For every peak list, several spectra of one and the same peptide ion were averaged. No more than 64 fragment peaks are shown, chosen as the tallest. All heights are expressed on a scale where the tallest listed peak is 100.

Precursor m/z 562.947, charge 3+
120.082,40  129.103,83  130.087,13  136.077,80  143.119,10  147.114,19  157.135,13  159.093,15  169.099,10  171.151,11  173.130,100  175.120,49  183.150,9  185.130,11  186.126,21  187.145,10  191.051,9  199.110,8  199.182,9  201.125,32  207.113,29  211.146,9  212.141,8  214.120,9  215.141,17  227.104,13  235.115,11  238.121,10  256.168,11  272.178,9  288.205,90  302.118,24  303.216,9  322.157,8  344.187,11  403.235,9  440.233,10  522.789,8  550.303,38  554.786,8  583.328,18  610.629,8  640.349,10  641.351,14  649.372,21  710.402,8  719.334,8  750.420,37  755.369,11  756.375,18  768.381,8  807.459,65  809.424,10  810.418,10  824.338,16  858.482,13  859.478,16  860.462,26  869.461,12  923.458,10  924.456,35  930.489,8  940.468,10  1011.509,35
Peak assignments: y1 = 175.120, y2 = 288.205, y3 = 403.235, y4 = 550.303, y5 = 649.372, y6 = 750.420, b8 = 824.338, imm F = 120.082
Peptide: MNTPHGDAITVFDLR
Conf.: very strong, 99%
Mods: none
Elemental formula: C73H115N21O23S
Protein match: S-ribosylhomocysteine lyase (luxS, P45578)
Position in protein: 25-39
Order not fixed by the main ion series: M1-A8

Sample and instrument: The sample originates from Escherichia coli. Dissociation method: HCD.